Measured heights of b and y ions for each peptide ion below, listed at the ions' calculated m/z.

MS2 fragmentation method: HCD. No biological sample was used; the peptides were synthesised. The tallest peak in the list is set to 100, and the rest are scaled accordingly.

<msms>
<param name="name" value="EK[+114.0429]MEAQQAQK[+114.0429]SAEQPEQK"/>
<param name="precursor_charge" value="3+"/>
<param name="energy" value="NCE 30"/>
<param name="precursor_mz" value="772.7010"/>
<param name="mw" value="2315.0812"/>
<peak_mz>147.11 275.17 315.17 372.19 404.21 416.19 480.22 501.27 579.79 629.33 632.27 643.82 679.34 700.83 703.31 743.37 744.35 758.37 807.40 829.41 831.37 842.92 844.39 907.44 908.42 916.44 959.43 972.96 1030.46 1158.57 1286.63 1357.67</peak_mz>
<h>10 18 10 19 3 6 7 100 23 17 5 10 17 6 6 6 5 23 9 35 12 16 6 16 6 92 7 30 12 34 8 8</h>
<label>"y1" "y2" "y5(2+)" "b2" "y3" "b6(2+)" "b7(2+)" "y4" "y9(2+)" "y5" "b4" "y10(2+)" "y11(2+)" "b10(2+)" "b5" "y12(2+)" "b11(2+)" "y6" "y13(2+)" "y7" "b6" "y14(2+)" "b13(2+)" "y15(2+)" "b14(2+)" "y8" "b7" "y16(2+)" "b8" "y9" "y10" "y11"</label>
</msms>

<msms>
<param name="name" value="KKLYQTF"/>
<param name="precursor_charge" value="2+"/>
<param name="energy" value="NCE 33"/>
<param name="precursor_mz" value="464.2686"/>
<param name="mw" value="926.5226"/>
<peak_mz>166.09 257.20 267.13 267.18 370.28 381.73 533.34 661.40 762.45 799.43</peak_mz>
<h>100 12 48 3 12 5 6 20 12 8</h>
<label>"y1" "b2" "y2" "b4(2+)" "b3" "b6(2+)" "b4" "b5" "b6" "y6"</label>
</msms>

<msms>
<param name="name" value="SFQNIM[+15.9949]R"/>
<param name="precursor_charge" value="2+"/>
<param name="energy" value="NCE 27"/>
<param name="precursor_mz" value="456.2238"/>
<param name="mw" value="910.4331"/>
<peak_mz>175.12 235.11 322.15 339.17 363.17 412.71 435.24 477.21 549.28 677.34 824.41</peak_mz>
<h>12 30 20 12 6 11 14 3 55 100 1</h>
<label>"y1" "b2" "y2" "y5(2+)" "b3" "y6(2+)" "y3" "b4" "y4" "y5" "y6"</label>
</msms>

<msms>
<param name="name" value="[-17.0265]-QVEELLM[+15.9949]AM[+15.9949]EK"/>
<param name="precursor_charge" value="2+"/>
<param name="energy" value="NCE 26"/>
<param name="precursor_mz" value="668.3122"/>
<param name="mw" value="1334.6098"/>
<peak_mz>147.11 211.11 276.16 340.15 377.68 423.19 434.22 469.19 494.23 563.26 582.28 641.26 695.36 754.35 842.40 867.43 913.43 996.47 1125.52</peak_mz>
<h>7 15 9 35 6 15 9 90 45 6 45 92 20 100 7 43 3 17 1</h>
<label>"y1" "b2" "y2" "b3" "y6(2+)" "y3" "y7(2+)" "b4" "y4" "y9(2+)" "b5" "y5" "b6" "y6" "b7" "y7" "b8" "y8" "y9"</label>
</msms>

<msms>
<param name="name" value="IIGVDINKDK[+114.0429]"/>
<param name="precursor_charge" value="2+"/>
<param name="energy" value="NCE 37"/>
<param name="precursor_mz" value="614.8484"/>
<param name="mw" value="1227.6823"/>
<peak_mz>227.18 261.16 284.20 376.18 498.29 504.28 618.32 731.40 846.43 945.50 1002.52 1115.61</peak_mz>
<h>69 31 64 45 5 100 84 37 74 21 89 12</h>
<label>"b2" "y1" "b3" "y2" "b5" "y3" "y4" "y5" "y6" "y7" "y8" "y9"</label>
</msms>

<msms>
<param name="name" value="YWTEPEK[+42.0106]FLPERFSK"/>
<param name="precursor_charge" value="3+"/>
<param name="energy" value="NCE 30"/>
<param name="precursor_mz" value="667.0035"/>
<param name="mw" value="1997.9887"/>
<peak_mz>147.11 234.14 350.15 382.21 451.20 537.31 597.34 661.86 710.39 763.41 774.91 825.43 876.49 918.47 926.95 1023.56 1193.67 1419.76</peak_mz>
<h>7 1 22 7 1 4 4 2 100 44 10 56 9 11 5 14 6 4</h>
<label>"y1" "y2" "b2" "y6(2+)" "b3" "y4" "y9(2+)" "y10(2+)" "y11(2+)" "y6" "y12(2+)" "y13(2+)" "y7" "y14(2+)" "b14(2+)" "y8" "y9" "y11"</label>
</msms>

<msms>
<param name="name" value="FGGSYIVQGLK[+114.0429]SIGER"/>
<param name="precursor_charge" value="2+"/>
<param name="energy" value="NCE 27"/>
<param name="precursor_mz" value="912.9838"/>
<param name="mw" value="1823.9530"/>
<peak_mz>175.12 205.10 262.12 304.16 349.15 361.18 474.27 512.21 551.30 561.30 600.84 625.30 657.38 724.37 738.91 782.43 803.44 810.94 839.45 852.43 909.45 916.52 973.54 1022.53 1101.60 1200.67 1264.67 1313.75 1351.70 1464.78 1476.82</peak_mz>
<h>8 2 3 3 6 26 10 20 2 32 5 22 4 17 9 4 26 10 6 13 4 12 90 6 92 100 9 35 3 6 6</h>
<label>"y1" "b2" "b3" "y2" "b4" "y3" "y4" "b5" "y9(2+)" "y5" "y10(2+)" "b6" "y11(2+)" "b7" "y12(2+)" "y13(2+)" "y6" "y14(2+)" "y15(2+)" "b8" "b9" "y7" "y8" "b10" "y9" "y10" "b11" "y11" "b12" "b13" "y12"</label>
</msms>

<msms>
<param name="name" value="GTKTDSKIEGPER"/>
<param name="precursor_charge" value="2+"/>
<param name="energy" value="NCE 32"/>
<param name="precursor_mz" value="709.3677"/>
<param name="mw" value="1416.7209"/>
<peak_mz>175.12 287.17 388.22 458.24 503.25 566.29 587.28 590.28 630.33 680.86 700.36 718.37 828.46 831.46 915.49 960.50 1030.52 1131.56 1243.62</peak_mz>
<h>16 8 16 60 16 20 24 8 48 8 100 12 16 8 48 12 48 80 8</h>
<label>"y1" "b3" "b4" "y4" "b5" "y10(2+)" "y5" "b6" "y11(2+)" "y12(2+)" "y6" "b7" "y7" "b8" "y8" "b9" "y9" "y10" "b12"</label>
</msms>

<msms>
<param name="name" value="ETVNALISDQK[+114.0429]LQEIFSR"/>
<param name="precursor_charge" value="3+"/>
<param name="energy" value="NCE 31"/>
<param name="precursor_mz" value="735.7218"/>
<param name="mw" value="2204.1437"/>
<peak_mz>175.12 231.10 262.15 330.17 409.22 444.21 446.75 515.25 522.30 567.82 631.85 651.35 689.36 732.88 779.40 789.42 845.96 881.48 892.49 938.50 972.51 988.03 1134.63 1377.71 1464.74</peak_mz>
<h>38 28 32 7 61 8 7 15 38 14 11 54 16 80 100 67 52 38 86 35 25 14 22 11 25</h>
<label>"y1" "b2" "y2" "b3" "y3" "b4" "y7(2+)" "b5" "y4" "y8(2+)" "y9(2+)" "y5" "y10(2+)" "y11(2+)" "y6" "y12(2+)" "y13(2+)" "y14(2+)" "y7" "y15(2+)" "b16(2+)" "y16(2+)" "y8" "y10" "y11"</label>
</msms>

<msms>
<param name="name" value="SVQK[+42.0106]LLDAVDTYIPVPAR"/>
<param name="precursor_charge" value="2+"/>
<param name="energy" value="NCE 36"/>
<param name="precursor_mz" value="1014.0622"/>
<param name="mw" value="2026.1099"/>
<peak_mz>175.12 187.11 315.17 343.21 442.28 485.27 539.33 598.36 652.41 815.48 916.53 1031.55 1130.62 1201.66 1316.68 1429.77 1542.85</peak_mz>
<h>29 9 18 45 3 31 100 15 12 13 54 38 25 37 44 35 20</h>
<label>"y1" "b2" "b3" "y3" "y4" "b4" "y5" "b5" "y6" "y7" "y8" "y9" "y10" "y11" "y12" "y13" "y14"</label>
</msms>

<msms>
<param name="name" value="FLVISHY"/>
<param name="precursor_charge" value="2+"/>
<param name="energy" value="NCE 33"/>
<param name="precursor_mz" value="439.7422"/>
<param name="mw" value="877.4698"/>
<peak_mz>182.08 261.16 319.14 360.23 406.17 519.26 618.32 731.41</peak_mz>
<h>19 52 100 4 95 47 87 16</h>
<label>"y1" "b2" "y2" "b3" "y3" "y4" "y5" "y6"</label>
</msms>

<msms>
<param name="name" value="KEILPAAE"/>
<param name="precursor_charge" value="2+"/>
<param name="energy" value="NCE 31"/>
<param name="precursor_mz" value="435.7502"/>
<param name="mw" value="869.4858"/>
<peak_mz>148.06 219.10 258.14 290.13 291.19 371.23 387.19 484.31 652.40 723.44</peak_mz>
<h>100 44 11 3 6 20 15 51 42 14</h>
<label>"y1" "y2" "b2" "y3" "b5(2+)" "b3" "y4" "b4" "b6" "b7"</label>
</msms>